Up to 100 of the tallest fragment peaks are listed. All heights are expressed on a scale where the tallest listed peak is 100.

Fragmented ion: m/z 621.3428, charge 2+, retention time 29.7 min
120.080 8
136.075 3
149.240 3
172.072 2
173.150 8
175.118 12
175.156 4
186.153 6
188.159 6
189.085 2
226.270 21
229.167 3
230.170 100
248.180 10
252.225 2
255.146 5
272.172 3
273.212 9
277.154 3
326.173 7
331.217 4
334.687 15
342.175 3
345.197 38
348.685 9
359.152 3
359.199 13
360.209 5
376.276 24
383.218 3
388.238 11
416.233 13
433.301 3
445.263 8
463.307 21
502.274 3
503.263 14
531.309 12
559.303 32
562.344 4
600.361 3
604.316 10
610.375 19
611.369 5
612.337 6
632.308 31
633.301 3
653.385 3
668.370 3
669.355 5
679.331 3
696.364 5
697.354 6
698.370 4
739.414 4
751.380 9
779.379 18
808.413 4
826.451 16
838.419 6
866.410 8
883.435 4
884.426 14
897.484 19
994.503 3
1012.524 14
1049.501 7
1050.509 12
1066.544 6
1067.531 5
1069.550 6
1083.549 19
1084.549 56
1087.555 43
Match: (tmt)-DASEFSK(tmt) - 99%
Modified residues: a TMT 6/10/11-plex tag on the N-terminus and a TMT 6/10/11-plex tag on K7; Backbone bonds with an ion: 6 of 6; Protein: Intraflagellar transport protein 80 homolog (IFT80, Q9P2H3); Organism: Homo sapiens; Observed mass: 1240.671 Da; Stretches of unproven order: none
Annotation:
376.276,y1
463.307,y2
610.375,y3
739.414,y4
826.451,y5
897.484,y6
345.197,b1
416.233,b2
503.263,b3
632.308,b4
779.379,b5
866.410,b6
388.238,a2
604.316,a4
751.380,a5
838.419,a6
612.337,prec-H2O++
120.080,imm(F)
230.170,intact tag

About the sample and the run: Species of origin: Homo sapiens. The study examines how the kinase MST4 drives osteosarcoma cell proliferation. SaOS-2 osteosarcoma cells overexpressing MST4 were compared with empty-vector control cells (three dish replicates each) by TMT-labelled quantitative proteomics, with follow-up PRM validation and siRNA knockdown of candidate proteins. Conditions of this sample: strain: SaOS-2; material: osteosarcoma cells; tmt mix: MST4 overexpression and empty vector control, three replicates each. Protease for the digest: trypsin. The peptide ions were fragmented by HCD; the mass spectrometer was Orbitrap Fusion.